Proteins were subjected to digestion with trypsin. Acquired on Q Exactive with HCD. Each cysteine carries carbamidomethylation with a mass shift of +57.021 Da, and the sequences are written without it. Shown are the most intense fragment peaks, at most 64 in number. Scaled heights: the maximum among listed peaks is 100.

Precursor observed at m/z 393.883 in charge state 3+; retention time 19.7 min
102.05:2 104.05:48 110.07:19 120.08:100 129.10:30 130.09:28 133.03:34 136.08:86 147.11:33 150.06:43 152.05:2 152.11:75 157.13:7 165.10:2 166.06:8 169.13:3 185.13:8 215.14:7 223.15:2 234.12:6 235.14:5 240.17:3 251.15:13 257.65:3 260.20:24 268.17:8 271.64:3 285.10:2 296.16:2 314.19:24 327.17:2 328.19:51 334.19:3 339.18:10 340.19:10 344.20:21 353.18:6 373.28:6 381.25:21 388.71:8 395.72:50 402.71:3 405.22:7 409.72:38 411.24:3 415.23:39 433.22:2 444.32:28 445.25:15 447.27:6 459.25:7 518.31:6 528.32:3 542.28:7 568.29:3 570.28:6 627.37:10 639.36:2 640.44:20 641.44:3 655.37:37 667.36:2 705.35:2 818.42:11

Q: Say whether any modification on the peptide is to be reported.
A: Yes. Modification list: crotonylation on K3.

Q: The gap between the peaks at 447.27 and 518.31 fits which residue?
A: The gap comes to 71.04. The residue that fits is alanine (A), residue mass 71.04.

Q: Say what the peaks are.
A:
150.06	y(1) +M
251.15	b(2) +LH
447.27	b(3) +K[Crotonyl]
518.31	b(4) +A
655.37	b(5) +H
328.19	b(5)²⁺
409.72	b(6)²⁺ +Y
459.25	b(7)²⁺ +V
344.20	y(3)-H2O
223.15	a(2)
627.37	a(5)
405.22	internal-HK[Crotonyl]A
542.28	internal-HK[Crotonyl]AH
568.29	internal-K[Crotonyl]AHY
104.05	imm M
110.07	imm H
136.08	imm Y

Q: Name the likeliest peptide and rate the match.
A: LHK[Crotonyl]AHYVLM [good, 90%]